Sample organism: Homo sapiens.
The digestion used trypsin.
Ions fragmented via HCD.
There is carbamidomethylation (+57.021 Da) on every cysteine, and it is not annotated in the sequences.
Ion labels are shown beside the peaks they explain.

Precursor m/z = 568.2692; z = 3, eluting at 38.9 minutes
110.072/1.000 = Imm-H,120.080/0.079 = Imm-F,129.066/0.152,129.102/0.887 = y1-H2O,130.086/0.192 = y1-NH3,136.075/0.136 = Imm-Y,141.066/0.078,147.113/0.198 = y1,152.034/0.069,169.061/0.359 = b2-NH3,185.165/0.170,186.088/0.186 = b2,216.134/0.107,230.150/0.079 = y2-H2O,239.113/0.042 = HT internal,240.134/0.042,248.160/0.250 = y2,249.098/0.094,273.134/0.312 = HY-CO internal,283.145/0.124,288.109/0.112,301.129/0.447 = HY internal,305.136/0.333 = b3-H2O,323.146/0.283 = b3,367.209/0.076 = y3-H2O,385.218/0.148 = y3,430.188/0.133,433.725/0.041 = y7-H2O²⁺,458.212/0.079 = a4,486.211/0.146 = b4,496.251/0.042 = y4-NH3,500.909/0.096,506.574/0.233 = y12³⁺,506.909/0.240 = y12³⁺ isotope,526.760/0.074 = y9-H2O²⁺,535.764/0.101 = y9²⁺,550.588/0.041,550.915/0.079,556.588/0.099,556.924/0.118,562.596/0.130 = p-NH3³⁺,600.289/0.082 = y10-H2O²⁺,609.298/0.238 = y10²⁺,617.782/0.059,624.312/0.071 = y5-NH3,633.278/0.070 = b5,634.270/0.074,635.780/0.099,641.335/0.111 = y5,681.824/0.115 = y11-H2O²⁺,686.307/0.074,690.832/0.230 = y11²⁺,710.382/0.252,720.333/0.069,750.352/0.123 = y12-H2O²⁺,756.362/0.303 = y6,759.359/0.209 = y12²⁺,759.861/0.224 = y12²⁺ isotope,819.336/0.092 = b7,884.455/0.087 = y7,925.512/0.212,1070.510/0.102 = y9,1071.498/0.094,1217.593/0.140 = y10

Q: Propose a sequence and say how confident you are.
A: GQHYFGQ[+0.9840]KDQQHTK
Assignment confidence: 0.99